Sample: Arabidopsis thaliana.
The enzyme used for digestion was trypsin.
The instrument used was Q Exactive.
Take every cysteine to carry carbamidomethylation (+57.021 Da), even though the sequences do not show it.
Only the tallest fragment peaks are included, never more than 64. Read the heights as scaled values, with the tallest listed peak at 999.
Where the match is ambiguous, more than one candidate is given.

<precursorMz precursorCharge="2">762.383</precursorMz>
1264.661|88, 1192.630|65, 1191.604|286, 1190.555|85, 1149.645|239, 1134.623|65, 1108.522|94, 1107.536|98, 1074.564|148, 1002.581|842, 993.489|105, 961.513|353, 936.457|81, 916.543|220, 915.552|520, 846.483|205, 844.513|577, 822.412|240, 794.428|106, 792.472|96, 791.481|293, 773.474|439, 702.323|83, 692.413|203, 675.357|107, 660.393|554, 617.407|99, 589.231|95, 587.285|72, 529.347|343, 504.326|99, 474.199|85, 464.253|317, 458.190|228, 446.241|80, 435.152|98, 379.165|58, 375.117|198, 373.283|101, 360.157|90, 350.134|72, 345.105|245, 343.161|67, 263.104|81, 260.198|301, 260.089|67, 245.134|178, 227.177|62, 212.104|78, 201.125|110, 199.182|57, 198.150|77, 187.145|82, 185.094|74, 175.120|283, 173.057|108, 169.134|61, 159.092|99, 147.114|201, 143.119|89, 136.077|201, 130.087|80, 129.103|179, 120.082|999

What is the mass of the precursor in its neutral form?
Taking the proton mass 1.00728 off the m/z and then multiplying by 2 gives 1522.751 Da.

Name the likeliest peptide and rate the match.
DGSDFSAAIMGALLR (prob. 0.99)

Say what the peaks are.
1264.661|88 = ?, 1192.630|65 = ?, 1191.604|286 = ?, 1190.555|85 = ?, 1149.645|239 = y11, 1134.623|65 = ?, 1108.522|94 = ?, 1107.536|98 = ?, 1074.564|148 = ?, 1002.581|842 = y10, 993.489|105 = ?, 961.513|353 = ?, 936.457|81 = ?, 916.543|220 = ?, 915.552|520 = y9, 846.483|205 = ?, 844.513|577 = y8, 822.412|240 = ?, 794.428|106 = ?, 792.472|96 = ?, 791.481|293 = ?, 773.474|439 = y7, 702.323|83 = ?, 692.413|203 = ?, 675.357|107 = ?, 660.393|554 = y6, 617.407|99 = ?, 589.231|95 = ?, 587.285|72 = ?, 529.347|343 = y5, 504.326|99 = ?, 474.199|85 = ?, 464.253|317 = ?, 458.190|228 = ?, 446.241|80 = ?, 435.152|98 = ?, 379.165|58 = ?, 375.117|198 = b4, 373.283|101 = ?, 360.157|90 = ?, 350.134|72 = internal-SDF, 345.105|245 = ?, 343.161|67 = ?, 263.104|81 = internal-DF, 260.198|301 = ?, 260.089|67 = b3, 245.134|178 = internal-IM, 227.177|62 = internal-LL, 212.104|78 = ?, 201.125|110 = ?, 199.182|57 = internal-LL-CO, 198.150|77 = ?, 187.145|82 = ?, 185.094|74 = ?, 175.120|283 = y1, 173.057|108 = b2, 169.134|61 = ?, 159.092|99 = ?, 147.114|201 = ?, 143.119|89 = ?, 136.077|201 = ?, 130.087|80 = ?, 129.103|179 = ?, 120.082|999 = imm F

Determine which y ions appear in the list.
y1, y5, y6, y7, y8, y9, y10 and y11.